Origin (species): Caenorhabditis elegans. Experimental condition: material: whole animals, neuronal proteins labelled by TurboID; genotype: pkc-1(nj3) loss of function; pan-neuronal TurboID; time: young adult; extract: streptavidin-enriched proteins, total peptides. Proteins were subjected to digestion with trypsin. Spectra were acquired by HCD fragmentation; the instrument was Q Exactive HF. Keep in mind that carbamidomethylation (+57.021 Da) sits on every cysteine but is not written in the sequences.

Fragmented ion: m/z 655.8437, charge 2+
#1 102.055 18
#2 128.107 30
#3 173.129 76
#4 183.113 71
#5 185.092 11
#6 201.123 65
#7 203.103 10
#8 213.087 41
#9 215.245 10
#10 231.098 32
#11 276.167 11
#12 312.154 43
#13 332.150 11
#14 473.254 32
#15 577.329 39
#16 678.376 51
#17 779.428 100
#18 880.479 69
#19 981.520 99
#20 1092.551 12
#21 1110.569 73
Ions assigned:
276.167: y2 +TR
577.329: y5 +TTV
678.376: y6 +T
779.428: y7 +T
880.479: y8 +T
981.520: y9 +T
1110.569: y10 +E
201.123: b2 +VT
1092.551: y10-H2O
183.113: b2-H2O
312.154: b3-H2O
173.129: a2
185.092: internal TT-H2O
203.103: internal TT
213.087: internal TE-H2O
231.098: internal TE
102.055: immonium E
Peptide: VTETTTTTTVTR
Confidence in the match: 99%
Modifications: none
Calculated mass: 1309.6725 Da
Precursor error: +0.2 ppm
Matched intensity: 91%
Bonds covered: 7 of 11
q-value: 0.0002
Source protein: AO13 ankyrin (unc-44, Q17343)
Protein's organism: Caenorhabditis elegans
Order not shown by the fragments: V1-T2, T8-V10, T11-R12